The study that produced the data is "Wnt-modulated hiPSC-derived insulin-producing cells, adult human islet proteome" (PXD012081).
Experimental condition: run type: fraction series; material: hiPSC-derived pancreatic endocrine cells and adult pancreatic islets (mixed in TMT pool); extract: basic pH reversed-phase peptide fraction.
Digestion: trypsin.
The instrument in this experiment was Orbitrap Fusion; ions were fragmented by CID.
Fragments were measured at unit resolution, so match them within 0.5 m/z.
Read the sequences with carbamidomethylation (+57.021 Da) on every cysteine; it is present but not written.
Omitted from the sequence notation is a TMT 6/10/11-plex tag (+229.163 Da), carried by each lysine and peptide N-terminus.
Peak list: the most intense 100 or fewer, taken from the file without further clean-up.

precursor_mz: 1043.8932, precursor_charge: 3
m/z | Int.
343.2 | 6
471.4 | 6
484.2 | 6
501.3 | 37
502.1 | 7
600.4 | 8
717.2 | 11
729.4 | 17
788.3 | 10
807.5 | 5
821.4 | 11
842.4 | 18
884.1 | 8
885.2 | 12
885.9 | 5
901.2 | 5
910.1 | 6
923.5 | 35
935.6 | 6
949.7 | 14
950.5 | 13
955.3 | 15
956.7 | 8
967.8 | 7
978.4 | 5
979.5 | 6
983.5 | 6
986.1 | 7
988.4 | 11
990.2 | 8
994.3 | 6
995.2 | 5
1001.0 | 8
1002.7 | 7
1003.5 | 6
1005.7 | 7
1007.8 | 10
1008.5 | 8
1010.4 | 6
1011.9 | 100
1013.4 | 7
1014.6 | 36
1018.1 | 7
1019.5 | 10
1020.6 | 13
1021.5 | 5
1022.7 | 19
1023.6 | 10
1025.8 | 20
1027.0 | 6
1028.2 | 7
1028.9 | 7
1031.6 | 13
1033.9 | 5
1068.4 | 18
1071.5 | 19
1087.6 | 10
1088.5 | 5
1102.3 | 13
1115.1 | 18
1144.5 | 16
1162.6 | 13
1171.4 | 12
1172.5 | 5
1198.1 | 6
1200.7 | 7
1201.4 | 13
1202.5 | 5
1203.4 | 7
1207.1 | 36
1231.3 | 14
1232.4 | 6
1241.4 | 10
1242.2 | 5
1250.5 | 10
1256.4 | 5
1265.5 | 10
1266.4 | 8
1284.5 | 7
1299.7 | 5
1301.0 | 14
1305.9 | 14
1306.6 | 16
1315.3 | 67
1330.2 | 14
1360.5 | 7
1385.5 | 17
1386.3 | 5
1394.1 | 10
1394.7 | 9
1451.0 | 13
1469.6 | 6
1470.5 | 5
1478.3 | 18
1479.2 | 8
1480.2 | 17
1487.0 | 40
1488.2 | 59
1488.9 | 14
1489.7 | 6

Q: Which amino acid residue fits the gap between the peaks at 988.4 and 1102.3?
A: The spacing comes out at 113.9. That corresponds to asparagine (N), residue mass 114.0.

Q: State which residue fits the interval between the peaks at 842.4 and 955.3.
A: The spacing comes out at 112.9. That corresponds to leucine or isoleucine (L/I), residue mass 113.1.

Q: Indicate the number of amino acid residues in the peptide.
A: 23 residues long.

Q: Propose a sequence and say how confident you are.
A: LQEEILLSEKQEENSLASEPQTR
Chance of being right: 99%

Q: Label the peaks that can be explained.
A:
| m/z | ion |
|---|---|
| 501.3 | y4 |
| 717.2 | y6 |
| 788.3 | y7 |
| 988.4 | y9 |
| 1102.3 | y10 |
| 1360.5 | y12 |
| 923.5 | y14++ |
| 1031.6 | y16++ |
| 1144.5 | y18++ |
| 1201.4 | y19++ |
| 1265.5 | y20++ |
| 1330.2 | y21++ |
| 1394.1 | y22++ |
| 343.2 | b1 |
| 471.4 | b2 |
| 600.4 | b3 |
| 729.4 | b4 |
| 842.4 | b5 |
| 955.3 | b6 |
| 1068.4 | b7 |
| 1284.5 | b9 |
| 821.4 | b10++ |
| 1014.6 | b13++ |
| 1071.5 | b14++ |
| 1115.1 | b15++ |
| 1171.4 | b16++ |
| 1207.1 | b17++ |
| 1250.5 | b18++ |
| 1315.3 | b19++ |
| 1478.3 | b22++ |
| 484.2 | y4-NH3 |
| 1022.7 | y16-H2O++ |
| 1162.6 | b16-H2O++ |

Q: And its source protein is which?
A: Chromatin remodeling regulator CECR2 (CECR2, Q9BXF3), residues 210 to 232.

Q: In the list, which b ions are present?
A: b1, b2, b3, b4, b5, b6, b7, b9, b10, b13, b14, b15, b16, b17, b18, b19 and b22.

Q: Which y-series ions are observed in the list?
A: y4, y6, y7, y9, y10, y12, y14, y16, y18, y19, y20, y21 and y22.

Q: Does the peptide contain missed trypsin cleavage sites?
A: 1 found, after K10.